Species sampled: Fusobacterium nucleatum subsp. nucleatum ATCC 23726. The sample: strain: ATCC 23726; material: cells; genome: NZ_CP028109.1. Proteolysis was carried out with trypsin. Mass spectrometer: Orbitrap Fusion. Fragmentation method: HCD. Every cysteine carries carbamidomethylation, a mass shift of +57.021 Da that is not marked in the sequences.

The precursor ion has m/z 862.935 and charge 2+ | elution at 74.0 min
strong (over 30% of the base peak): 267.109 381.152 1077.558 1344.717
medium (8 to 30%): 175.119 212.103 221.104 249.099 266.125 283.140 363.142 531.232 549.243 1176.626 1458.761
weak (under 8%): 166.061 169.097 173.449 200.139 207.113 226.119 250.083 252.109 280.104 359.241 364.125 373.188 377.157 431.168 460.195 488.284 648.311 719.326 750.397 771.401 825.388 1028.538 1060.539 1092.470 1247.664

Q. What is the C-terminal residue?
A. Arginine (R)

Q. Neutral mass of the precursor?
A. Taking the proton mass 1.00728 off the m/z and then multiplying by 2 gives 1723.855 Da.

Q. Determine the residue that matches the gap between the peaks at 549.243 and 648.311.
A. Observed 99.068, residue mass 99.068, matched to valine (V).

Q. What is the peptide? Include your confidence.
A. EHNPAVPYTVEEIAR (prob. 99%)

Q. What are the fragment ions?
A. internal-PA at 169.097, y1 at 175.119, internal-NP at 212.103, b2-H2O at 249.099, internal-HN at 252.109, b2 at 267.109, internal-NPA at 283.140, y3 at 359.241, b3-H2O at 363.142, b3-NH3 at 364.125, b7++ at 373.188, b3 at 381.152, b4-H2O at 460.195, y4 at 488.284, b5-H2O at 531.232, b5 at 549.243, b6 at 648.311, internal-PYTVEE at 719.326, y9-NH3 at 1060.539, y9 at 1077.558, y10 at 1176.626, y11 at 1247.664, y12 at 1344.717, y13 at 1458.761

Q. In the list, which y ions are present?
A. y1, y3, y4, y9, y10, y11, y12 and y13.